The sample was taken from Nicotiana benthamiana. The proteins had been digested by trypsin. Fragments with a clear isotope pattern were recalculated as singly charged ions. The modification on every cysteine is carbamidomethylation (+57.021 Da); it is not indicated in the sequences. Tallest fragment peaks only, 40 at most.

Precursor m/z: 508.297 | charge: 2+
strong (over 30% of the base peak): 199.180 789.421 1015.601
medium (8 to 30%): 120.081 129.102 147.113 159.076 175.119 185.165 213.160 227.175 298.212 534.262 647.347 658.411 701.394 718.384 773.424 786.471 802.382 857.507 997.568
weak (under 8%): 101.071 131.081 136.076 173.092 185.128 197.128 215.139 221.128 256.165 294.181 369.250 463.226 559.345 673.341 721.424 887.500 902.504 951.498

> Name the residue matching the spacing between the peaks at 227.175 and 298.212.
Measured gap 71.037 versus residue mass 71.037: a match to alanine (A).

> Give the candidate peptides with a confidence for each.
* LIAALANSSR: 99%

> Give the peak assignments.
ion	m/z
y1	175.119
internal IA	185.128
a2	199.180
b2	227.175
internal IAA	256.165
b3	298.212
b4	369.250
y4	463.226
y5	534.262
y6	647.347
y7	718.384
y8	789.421
y9	902.504

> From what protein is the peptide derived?
Protein LOW PSII ACCUMULATION 1, chloroplastic (LOC104216220, A0A1U7VHZ6, Nicotiana sylvestris), residues 105 to 114; it is shared, with other genes numbering 1.

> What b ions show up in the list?
b2, b3 and b4.

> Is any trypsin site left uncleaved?
No missed cleavages.

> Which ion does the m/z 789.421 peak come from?
m/z 789.421, ion y8, the last 8 residues (AALANSSR), charge 1+.